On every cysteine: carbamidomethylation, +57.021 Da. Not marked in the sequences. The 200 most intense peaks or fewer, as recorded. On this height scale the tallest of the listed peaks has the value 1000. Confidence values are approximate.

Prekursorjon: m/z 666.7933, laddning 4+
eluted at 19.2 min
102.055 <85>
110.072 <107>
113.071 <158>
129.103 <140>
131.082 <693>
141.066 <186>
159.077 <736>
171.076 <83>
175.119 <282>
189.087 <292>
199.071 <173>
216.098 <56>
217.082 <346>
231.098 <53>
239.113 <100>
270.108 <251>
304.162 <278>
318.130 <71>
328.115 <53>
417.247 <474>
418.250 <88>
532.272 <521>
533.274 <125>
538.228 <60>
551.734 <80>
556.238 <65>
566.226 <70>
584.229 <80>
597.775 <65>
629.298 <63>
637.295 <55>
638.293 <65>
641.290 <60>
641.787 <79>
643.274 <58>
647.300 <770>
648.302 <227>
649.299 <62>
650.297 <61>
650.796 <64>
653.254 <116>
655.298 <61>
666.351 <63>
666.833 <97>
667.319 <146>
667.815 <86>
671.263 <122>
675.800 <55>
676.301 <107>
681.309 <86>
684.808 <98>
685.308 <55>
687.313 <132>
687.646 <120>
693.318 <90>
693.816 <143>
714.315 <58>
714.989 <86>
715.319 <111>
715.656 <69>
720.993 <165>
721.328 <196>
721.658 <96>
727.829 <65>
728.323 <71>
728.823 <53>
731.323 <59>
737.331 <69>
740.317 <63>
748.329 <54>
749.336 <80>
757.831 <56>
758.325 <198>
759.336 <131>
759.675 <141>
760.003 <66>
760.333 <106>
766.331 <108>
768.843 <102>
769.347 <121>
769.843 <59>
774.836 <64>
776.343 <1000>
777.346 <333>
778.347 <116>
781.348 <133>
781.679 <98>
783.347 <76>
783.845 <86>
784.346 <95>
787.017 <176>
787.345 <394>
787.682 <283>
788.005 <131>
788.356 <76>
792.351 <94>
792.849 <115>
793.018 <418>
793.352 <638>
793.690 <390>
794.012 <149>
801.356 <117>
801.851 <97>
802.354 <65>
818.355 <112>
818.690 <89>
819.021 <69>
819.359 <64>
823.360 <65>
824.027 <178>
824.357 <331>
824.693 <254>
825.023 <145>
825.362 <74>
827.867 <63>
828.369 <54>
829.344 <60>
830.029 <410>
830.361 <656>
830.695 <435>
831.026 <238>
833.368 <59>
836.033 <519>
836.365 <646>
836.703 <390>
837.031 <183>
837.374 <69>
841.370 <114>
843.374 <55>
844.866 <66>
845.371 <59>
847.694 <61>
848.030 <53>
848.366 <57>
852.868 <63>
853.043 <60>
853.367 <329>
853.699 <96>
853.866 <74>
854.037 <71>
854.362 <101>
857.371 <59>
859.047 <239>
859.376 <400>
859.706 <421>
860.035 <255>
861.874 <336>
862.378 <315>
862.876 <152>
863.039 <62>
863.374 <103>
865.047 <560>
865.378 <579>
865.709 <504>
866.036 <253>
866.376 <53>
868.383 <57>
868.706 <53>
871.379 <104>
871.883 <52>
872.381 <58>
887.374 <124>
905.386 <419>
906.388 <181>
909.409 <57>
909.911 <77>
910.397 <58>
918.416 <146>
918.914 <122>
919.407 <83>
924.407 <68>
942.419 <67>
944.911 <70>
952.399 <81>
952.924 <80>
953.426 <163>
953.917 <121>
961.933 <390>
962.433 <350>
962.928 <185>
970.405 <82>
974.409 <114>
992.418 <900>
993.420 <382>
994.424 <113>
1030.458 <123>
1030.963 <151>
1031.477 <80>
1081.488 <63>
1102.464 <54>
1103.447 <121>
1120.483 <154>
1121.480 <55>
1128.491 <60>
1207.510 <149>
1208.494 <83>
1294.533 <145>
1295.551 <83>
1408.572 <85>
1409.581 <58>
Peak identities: imm(E) (102.055) | imm(H) (110.072) | a2 (131.082) | b2-H2O (141.066) | b2 (159.077) | y1 (175.119) | int SE-CO (189.087) | int SE-H2O (199.071) | int SQ (216.098) | int SE (217.082) | int ET (231.098) | int TH (239.113) | b3-H2O (270.108) | y2 (304.162) | int SET (318.130) | y3 (417.247) | y3 isotope (418.250) | y4 (532.272) | y4 isotope (533.274) | y9-H2O 2+ (551.734) | y5 (647.300) | y5 isotope (648.302) | y18 3+ (687.313) | y18 3+ isotope (687.646) | y19 3+ (720.993) | y19 3+ isotope (721.328) | y19 3+ 2nd isotope (721.658) | y6-H2O (758.325) | y13 2+ (768.843) | y13 2+ isotope (769.347) | y13 2+ 2nd isotope (769.843) | y6 (776.343) | y6 isotope (777.346) | y6 2nd isotope (778.347) | y21 3+ (793.018) | y21 3+ isotope (793.352) | y21 3+ 2nd isotope (793.690) | y14-H2O 2+ (824.357) | b16-H2O 2+ (827.867) | b16-H2O 2+ isotope (828.369) | y14 2+ (833.368) | y22 3+ (836.033) | y22 3+ isotope (836.365) | y22 3+ 2nd isotope (836.703) | y22 3+ 3rd isotope (837.031) | y15-H2O 2+ (852.868) | y15-NH3 2+ (853.367) | y15-NH3 2+ isotope (853.866) | y15-NH3 2+ 2nd isotope (854.362) | y15 2+ (861.874) | y15 2+ isotope (862.378) | y15 2+ 2nd isotope (862.876) | y15 2+ 3rd isotope (863.374) | y23 3+ (865.047) | y23 3+ isotope (865.378) | y23 3+ 2nd isotope (865.709) | b17-H2O 2+ (871.379) | b17-H2O 2+ isotope (871.883) | b17-H2O 2+ 2nd isotope (872.381) | y7-H2O (887.374) | y7 (905.386) | y7 isotope (906.388) | y16-H2O 2+ (909.409) | y16-NH3 2+ (909.911) | y16 2+ (918.416) | y16 2+ isotope (918.914) | b9-H2O (924.407) | b9 (942.419) | b18 2+ (944.911) | y17-H2O 2+ (952.924) | y17-NH3 2+ (953.426) | y17 2+ (961.933) | y17 2+ isotope (962.433) | y17 2+ 2nd isotope (962.928) | y8-H2O (974.409) | y8 (992.418) | y8 isotope (993.420) | y8 2nd isotope (994.424) | y18 2+ (1030.458) | y18 2+ isotope (1030.963) | y9-H2O (1102.464) | y9-NH3 (1103.447) | y9 (1120.483) | y9 isotope (1121.480) | b11 (1128.491) | y10 (1207.510) | y11 (1294.533) | y12 (1408.572) | y12 isotope (1409.581)
Candidate: ASETDTHSIGEKNSSQSEEDDIER (99%)
Bonds covered: 22 of 23; Neutral mass: 2663.144 Da; Residues the ladder does not order: T4-D5

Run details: The sample: run type: standard. How were the ions fragmented? By HCD. No biological sample was used; the peptides were synthesised.